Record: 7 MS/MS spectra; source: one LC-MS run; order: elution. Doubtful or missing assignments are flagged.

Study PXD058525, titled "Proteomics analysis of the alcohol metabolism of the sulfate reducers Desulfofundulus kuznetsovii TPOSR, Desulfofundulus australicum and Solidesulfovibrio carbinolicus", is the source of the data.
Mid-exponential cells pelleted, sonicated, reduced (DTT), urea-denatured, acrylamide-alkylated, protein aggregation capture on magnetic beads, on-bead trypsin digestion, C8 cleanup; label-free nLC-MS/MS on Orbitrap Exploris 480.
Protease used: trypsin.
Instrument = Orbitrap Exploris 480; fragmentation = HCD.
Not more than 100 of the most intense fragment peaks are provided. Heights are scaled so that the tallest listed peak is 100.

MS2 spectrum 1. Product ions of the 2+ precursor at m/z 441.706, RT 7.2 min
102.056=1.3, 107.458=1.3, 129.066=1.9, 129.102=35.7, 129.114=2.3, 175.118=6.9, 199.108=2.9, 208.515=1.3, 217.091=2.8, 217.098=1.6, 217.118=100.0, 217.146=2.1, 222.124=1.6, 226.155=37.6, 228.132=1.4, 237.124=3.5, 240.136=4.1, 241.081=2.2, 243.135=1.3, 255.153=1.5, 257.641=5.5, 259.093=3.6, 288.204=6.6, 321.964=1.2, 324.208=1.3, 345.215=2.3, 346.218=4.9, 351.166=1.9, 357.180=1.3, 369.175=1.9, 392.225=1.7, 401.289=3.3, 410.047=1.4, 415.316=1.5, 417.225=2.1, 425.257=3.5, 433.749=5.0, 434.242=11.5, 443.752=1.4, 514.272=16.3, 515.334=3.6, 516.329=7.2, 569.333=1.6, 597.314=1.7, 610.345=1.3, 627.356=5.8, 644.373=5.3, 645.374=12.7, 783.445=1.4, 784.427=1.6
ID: unknown

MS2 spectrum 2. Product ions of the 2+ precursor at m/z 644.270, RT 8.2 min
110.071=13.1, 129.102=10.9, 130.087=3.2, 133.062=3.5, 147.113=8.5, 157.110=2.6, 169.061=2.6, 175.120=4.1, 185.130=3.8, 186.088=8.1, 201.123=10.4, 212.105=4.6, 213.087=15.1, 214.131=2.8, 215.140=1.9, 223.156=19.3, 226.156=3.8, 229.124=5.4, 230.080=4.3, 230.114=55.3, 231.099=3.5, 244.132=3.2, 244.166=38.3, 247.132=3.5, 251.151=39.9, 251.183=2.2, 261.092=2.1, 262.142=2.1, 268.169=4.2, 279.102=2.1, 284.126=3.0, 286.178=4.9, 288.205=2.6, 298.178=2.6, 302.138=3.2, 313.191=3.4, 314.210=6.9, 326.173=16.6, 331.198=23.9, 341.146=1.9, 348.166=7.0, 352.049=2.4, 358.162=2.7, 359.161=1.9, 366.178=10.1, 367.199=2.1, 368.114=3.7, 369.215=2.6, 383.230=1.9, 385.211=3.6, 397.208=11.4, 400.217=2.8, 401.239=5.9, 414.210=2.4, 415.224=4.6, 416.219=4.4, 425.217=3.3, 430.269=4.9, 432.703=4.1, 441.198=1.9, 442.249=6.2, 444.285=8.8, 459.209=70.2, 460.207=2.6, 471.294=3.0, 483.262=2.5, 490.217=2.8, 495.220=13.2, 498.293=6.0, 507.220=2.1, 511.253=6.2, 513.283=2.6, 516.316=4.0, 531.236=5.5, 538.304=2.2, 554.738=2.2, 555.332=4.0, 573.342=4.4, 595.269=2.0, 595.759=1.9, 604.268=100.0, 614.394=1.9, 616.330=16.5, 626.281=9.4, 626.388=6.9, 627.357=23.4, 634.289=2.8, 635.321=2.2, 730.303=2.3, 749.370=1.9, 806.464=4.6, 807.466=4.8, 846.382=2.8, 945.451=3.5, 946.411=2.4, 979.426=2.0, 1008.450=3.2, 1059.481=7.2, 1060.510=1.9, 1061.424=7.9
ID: not identified

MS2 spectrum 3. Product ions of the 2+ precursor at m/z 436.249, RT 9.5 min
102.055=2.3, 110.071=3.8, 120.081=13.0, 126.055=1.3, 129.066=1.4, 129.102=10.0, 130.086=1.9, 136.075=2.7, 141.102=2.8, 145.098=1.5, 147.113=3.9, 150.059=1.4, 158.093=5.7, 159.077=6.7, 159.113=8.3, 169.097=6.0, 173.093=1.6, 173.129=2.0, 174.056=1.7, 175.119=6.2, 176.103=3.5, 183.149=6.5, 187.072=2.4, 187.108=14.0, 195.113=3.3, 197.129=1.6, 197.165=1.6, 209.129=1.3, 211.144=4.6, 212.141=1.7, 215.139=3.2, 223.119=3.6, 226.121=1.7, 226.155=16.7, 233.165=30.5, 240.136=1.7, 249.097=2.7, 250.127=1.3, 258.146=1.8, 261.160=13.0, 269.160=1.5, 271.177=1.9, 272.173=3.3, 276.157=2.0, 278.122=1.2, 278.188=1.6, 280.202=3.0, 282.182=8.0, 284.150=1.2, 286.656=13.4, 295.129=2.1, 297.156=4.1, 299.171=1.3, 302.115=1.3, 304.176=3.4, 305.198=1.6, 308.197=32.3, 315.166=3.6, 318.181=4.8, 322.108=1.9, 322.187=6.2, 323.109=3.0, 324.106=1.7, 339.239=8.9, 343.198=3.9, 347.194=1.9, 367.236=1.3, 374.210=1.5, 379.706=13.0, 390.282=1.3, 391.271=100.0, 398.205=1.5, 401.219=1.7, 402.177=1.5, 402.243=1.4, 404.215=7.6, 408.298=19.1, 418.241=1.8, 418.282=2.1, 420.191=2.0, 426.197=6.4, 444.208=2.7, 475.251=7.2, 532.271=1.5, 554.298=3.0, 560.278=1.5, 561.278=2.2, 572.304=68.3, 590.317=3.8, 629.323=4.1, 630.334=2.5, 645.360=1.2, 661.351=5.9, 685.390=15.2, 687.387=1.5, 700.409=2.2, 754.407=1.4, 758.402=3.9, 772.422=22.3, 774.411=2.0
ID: VSLPAGAEK - 99%
Peak labels: {"y6": 572.30, "y8": 772.42, "y7": 685.39, "b2": 187.11, "y6++": 286.66, "y1-H2O": 129.10, "a2": 159.11, "b3-H2O": 282.18, "y4": 404.22, "y5": 475.25, "int. PAGAE": 426.20, "b2-H2O": 169.10, "int. PAGA": 297.16, "y1": 147.11, "y7++": 343.20, "y6-H2O": 554.30, "Imm-E": 102.06, "y2": 276.16, "y1-NH3": 130.09, "y3": 347.19, "y2-H2O": 258.15, "int. PAG": 226.12, "y8-H2O": 754.41}

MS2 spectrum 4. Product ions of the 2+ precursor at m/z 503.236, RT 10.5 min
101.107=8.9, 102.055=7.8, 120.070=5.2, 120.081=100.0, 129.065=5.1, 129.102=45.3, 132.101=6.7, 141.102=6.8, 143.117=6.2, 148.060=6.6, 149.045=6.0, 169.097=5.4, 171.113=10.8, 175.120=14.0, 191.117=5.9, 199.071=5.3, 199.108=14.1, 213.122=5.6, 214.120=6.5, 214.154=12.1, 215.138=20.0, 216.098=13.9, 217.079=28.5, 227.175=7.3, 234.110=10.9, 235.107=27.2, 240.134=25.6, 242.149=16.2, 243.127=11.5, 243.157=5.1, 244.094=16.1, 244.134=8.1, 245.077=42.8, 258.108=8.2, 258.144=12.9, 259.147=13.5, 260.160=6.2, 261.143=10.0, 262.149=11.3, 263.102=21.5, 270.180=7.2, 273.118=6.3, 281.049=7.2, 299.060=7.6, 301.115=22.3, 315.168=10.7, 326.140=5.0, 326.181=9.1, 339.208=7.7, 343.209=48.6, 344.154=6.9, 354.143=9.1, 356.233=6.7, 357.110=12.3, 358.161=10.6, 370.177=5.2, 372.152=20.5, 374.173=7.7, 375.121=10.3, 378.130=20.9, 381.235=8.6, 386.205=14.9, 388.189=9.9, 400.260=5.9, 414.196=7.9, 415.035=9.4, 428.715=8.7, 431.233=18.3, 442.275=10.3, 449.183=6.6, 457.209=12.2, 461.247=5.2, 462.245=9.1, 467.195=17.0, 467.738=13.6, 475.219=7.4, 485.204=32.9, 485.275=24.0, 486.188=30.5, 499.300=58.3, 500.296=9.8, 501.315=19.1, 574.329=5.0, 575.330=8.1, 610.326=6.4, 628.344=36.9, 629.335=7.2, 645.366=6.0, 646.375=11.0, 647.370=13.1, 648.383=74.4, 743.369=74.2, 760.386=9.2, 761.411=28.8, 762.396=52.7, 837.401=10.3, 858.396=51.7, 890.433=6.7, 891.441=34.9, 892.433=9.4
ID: FDDEGVPAR - 98%
Peak labels: {"Imm-F": 120.08, "y7": 743.37, "y5": 499.30, "y8": 858.40, "y3": 343.21, "y6": 628.34, "a2": 235.11, "b2": 263.10, "b3": 378.13, "y1": 175.12, "y4": 442.28, "y3-NH3": 326.18, "Imm-E": 102.06, "y6-H2O": 610.33}

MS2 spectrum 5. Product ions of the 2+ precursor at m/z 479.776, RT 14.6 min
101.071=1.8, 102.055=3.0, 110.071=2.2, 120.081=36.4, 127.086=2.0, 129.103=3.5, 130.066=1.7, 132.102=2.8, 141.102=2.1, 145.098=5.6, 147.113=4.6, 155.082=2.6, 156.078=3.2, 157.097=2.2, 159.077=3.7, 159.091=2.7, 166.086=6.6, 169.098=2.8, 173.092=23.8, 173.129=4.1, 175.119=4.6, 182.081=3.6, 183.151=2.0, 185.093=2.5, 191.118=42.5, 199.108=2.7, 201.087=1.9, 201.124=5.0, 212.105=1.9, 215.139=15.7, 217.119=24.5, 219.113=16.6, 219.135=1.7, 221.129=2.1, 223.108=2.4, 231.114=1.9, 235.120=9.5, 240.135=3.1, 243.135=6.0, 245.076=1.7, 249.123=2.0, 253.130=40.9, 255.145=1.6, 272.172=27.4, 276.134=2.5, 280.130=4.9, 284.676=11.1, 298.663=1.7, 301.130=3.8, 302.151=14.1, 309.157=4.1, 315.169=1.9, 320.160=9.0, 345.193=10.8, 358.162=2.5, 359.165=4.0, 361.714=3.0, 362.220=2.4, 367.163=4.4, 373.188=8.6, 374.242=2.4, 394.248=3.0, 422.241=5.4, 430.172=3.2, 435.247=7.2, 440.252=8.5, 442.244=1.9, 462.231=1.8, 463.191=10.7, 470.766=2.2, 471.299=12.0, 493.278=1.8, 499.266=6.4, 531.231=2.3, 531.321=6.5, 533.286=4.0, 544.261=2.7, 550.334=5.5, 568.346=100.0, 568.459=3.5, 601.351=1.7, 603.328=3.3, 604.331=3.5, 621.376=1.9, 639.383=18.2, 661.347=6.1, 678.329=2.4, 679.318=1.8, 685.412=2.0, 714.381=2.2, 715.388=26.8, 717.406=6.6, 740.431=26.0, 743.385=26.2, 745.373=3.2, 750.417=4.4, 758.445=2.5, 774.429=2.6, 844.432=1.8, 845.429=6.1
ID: AFTAPPNLK - 75%
Peak labels: {"y5": 568.35, "a2": 191.12, "Imm-F": 120.08, "y7": 740.43, "int. TA": 173.09, "y6": 639.38, "b2": 219.11, "b3-H2O": 302.15, "y4": 471.30, "y5++": 284.68, "b3": 320.16, "b4-H2O": 373.19, "y8-H2O++": 435.25, "int. TA-CO": 145.10, "int. PPNL": 422.24, "y1": 147.11, "int. PPN": 309.16, "y1-H2O": 129.10, "y7-H2O++": 361.71, "int. AP": 169.10, "int. TA-H2O": 155.08, "y3": 374.24, "parent-H2O++": 470.77, "int. FT-CO": 221.13, "int. AP-CO": 141.10, "int. FT": 249.12, "int. FT-H2O": 231.11, "int. PN": 212.11}

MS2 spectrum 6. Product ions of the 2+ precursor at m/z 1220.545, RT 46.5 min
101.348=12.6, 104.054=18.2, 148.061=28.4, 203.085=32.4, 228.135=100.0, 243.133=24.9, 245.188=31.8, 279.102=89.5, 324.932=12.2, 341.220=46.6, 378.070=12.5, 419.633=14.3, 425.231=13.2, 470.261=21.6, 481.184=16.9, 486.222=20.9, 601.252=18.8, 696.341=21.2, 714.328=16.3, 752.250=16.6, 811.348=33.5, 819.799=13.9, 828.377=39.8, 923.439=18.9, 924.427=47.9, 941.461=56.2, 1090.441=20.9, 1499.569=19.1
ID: no reliable match

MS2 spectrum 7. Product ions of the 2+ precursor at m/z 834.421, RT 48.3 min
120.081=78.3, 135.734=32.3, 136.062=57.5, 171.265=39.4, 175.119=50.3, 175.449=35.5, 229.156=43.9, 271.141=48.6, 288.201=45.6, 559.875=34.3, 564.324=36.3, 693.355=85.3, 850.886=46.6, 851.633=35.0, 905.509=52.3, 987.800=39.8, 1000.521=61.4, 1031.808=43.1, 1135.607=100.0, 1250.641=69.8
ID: VGNFDTELVEEFLR - 98%
Peak labels: {"y9": 1135.61, "y5": 693.36, "Imm-F": 120.08, "y10": 1250.64, "y7": 905.51, "y1": 175.12, "b3": 271.14, "y2": 288.20, "y4": 564.32}